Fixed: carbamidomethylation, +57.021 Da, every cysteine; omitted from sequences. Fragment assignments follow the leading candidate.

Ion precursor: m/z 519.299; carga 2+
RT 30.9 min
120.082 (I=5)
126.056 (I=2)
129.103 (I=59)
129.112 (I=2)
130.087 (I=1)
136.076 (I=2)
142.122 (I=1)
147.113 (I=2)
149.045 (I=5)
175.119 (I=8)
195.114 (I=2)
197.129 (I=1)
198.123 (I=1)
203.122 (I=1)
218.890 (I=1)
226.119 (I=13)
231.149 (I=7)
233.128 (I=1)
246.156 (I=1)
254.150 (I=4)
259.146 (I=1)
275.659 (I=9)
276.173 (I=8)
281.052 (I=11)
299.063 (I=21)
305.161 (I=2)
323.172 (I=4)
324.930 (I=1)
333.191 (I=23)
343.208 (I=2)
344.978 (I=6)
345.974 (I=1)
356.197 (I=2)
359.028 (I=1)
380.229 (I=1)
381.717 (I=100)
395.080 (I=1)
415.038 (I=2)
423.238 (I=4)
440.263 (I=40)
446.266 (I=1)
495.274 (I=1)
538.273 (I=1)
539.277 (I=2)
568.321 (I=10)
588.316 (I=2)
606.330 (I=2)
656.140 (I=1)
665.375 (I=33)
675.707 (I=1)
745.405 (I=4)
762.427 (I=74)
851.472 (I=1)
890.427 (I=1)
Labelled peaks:
- 381.717: y7^2+
- 762.427: y7
- 440.263: y4
- 665.375: y6
- 333.191: y6^2+
- 226.119: internal-PQ
- 568.321: y5
- 276.173: b2
- 175.119: y1
- 120.082: immonium F
- 423.238: y4-NH3
- 745.405: y7-NH3
- 323.172: internal-PPQ
- 343.208: y3
- 356.197: b3-NH3
- 588.316: internal-PPQPPA
- 129.112: immonium R
- 195.114: internal-PP
- 259.146: b2-NH3
- 246.156: y2
- 198.123: internal-PQ-CO
Suggested sequence: FKPPQPPAR (prob. 0.99)
Calculated mass: 1036.5818 Da
Observed mass: 1036.583 Da

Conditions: The sample analysed here came from Homo sapiens. Spectra were acquired by HCD fragmentation.